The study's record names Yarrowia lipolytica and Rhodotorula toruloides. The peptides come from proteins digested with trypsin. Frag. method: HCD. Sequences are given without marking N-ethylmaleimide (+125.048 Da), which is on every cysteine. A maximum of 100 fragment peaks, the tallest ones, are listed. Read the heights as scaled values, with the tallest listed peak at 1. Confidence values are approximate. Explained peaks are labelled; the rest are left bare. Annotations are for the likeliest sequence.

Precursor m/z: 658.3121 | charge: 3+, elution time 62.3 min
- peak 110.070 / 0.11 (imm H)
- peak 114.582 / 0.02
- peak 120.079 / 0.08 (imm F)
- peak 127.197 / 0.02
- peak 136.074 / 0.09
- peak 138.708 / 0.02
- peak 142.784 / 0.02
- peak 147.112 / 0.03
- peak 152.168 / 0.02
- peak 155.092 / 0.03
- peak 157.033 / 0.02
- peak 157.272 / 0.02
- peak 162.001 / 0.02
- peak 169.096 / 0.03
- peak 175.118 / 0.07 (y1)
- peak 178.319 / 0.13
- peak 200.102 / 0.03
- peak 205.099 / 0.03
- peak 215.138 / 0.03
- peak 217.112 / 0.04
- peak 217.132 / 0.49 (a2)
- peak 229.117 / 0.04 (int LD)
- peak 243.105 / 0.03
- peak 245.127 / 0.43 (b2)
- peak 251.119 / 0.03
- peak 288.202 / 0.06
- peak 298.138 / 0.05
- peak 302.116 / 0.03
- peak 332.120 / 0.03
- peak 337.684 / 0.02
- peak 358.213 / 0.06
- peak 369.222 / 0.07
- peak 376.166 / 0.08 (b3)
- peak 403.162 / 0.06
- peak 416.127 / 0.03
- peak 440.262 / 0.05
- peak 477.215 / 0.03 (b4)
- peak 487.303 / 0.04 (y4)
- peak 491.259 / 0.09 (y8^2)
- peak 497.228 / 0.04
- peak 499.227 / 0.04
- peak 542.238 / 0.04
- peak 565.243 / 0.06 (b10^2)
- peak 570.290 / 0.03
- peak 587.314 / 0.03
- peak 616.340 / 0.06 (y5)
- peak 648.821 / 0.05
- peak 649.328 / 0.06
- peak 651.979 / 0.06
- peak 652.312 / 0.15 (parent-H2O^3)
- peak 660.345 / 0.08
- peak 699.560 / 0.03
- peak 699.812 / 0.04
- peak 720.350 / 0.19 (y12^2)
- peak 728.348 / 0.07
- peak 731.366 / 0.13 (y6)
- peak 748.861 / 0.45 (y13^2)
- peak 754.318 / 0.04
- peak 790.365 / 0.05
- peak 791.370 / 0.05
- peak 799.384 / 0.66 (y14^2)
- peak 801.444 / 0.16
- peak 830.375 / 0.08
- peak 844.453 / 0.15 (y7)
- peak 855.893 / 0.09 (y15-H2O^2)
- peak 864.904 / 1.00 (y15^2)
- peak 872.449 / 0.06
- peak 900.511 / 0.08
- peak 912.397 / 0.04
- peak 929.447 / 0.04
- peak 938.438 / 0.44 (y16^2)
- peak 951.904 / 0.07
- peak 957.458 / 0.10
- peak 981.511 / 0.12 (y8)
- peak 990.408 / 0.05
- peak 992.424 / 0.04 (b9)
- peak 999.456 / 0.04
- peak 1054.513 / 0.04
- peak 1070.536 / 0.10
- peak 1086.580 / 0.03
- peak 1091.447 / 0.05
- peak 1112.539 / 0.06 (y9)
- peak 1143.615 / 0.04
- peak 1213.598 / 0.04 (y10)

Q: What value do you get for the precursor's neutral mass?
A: 1971.914 Da, found by subtracting 1.00728 from the m/z and multiplying the difference by 3.

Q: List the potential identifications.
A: PFMTGPETMHLDENVVR
Posterior probability: 0.99
Not ruled out: none